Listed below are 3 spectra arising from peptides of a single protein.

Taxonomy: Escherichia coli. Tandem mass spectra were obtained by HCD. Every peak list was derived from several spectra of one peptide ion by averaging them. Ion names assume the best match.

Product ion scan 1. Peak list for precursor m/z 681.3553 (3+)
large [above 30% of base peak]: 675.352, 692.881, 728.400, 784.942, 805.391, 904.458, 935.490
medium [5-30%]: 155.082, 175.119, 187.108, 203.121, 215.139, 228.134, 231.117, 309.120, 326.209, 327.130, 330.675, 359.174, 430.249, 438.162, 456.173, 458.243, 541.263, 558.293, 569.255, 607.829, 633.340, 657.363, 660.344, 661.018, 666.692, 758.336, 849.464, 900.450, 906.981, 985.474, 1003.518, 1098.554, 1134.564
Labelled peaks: 175.119 [y1] | 660.344 [y5] | 330.675 [y5²⁺] | 558.293 [y9²⁺] | 607.829 [y10²⁺] | 657.363 [y11²⁺] | 692.881 [y12²⁺] | 728.400 [y13²⁺] | 784.942 [y14²⁺] | 849.464 [y15²⁺] | 906.981 [y16²⁺] | 935.490 [y17²⁺] | 758.336 [y6-NH3] | 985.474 [y8-NH3] | 1098.554 [y9-NH3] | 327.130 [b3-H2O] | 456.173 [b4-H2O] | 569.255 [b5-H2O] | 675.352 [p-H2O³⁺] | 228.134 [int. QV]
Match: K[+43.9898]GDEIAAVVLQVDAERER
Certainty: confident

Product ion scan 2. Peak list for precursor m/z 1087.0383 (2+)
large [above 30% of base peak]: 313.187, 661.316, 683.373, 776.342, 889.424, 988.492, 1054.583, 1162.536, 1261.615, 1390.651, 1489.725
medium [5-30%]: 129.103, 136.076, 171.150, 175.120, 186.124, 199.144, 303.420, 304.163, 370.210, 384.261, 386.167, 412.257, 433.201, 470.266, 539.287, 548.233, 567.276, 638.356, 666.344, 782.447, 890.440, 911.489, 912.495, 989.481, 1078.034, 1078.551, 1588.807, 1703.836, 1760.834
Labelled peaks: 175.120 [y1] | 304.163 [y2] | 433.201 [y3] | 548.233 [y4] | 661.316 [y5] | 776.342 [y6] | 889.424 [y7] | 988.492 [y8] | 199.144 [b2] | 313.187 [b3] | 412.257 [b4] | 683.373 [b7] | 782.447 [b8] | 911.489 [b9] | 567.276 [b6-NH3] | 666.344 [b7-NH3] | 171.150 [a2] | 384.261 [a4] | 1078.034 [p-H2O²⁺] | 370.210 [int. VNVG] | 386.167 [int. NVGD] | 890.440 [y7 isotope] | 912.495 [b9 isotope] | 989.481 [y8 isotope] | 1078.551 [p-H2O²⁺ isotope]
Match: VVNVGDVVEVM[+43.9898]VLDIDEER
Certainty: confident

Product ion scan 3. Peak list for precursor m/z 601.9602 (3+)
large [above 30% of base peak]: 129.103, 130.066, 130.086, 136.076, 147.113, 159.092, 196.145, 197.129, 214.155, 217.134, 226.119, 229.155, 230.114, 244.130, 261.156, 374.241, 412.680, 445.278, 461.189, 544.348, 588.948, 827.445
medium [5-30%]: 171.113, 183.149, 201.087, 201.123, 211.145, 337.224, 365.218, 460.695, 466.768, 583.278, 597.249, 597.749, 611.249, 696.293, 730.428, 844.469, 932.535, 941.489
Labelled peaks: 147.113 [y1] | 261.156 [y2] | 374.241 [y3] | 445.278 [y4] | 544.348 [y5] | 730.428 [y6] | 844.469 [y7] | 129.103 [y1-H2O] | 130.086 [y1-NH3] | 244.130 [y2-NH3] | 827.445 [y7-NH3] | 941.489 [y8-NH3] | 214.155 [a2] | 159.092 [immonium W]
Match: QLAEDPF[+44.9851]NNWVALNK
Certainty: confident

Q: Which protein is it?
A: Small ribosomal subunit protein bS1 (rpsA, P0AG67).

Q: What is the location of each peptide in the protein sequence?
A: VVNVGDVVEVMVLDIDEER (321-339), KGDEIAAVVLQVDAERER (411-428), QLAEDPFNNWVALNK (435-449).

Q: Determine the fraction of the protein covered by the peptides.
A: 52 of 557 residues covered (9%).